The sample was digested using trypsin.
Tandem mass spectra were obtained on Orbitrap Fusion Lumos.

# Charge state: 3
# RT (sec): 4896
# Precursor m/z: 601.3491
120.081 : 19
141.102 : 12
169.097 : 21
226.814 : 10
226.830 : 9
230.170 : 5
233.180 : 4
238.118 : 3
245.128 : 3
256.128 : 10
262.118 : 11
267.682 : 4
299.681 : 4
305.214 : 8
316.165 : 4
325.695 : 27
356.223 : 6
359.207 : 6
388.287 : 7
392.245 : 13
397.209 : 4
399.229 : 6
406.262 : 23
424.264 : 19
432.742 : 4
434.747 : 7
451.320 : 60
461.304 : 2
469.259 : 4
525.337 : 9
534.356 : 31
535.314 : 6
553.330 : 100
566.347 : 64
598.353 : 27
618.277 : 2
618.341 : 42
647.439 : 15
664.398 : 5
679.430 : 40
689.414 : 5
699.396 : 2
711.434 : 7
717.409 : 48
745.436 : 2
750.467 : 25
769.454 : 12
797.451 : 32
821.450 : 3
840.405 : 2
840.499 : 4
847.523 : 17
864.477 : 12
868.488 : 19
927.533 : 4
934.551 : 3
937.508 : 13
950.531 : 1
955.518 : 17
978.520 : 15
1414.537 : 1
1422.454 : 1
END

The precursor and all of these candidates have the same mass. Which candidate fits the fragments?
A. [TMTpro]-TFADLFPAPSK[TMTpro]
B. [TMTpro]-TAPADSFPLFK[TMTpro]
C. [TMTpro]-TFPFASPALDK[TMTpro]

C
Number of matched b and y ions: 3 for A, 2 for B and 12 for C.

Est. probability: 99%
Annotated peaks: 553.330: b2, 566.347: y2, 451.320: y1, 679.430: y3, 797.451: b4, 750.467: y4, 406.262: b1, 169.097: int(PA), 868.488: b5, 120.081: imm(F), 424.264: y5(2+), 847.523: y5, 955.518: b6, 937.508: b6-H2O, 141.102: int(PA-CO), 769.454: a4, 256.128: int(ASP), 525.337: a2, 305.214: whole tag, 316.165: int(PFA), 397.209: int(PALD), 840.499: a5, 245.128: int(FP), 238.118: int(ASP-H2O), 934.551: y6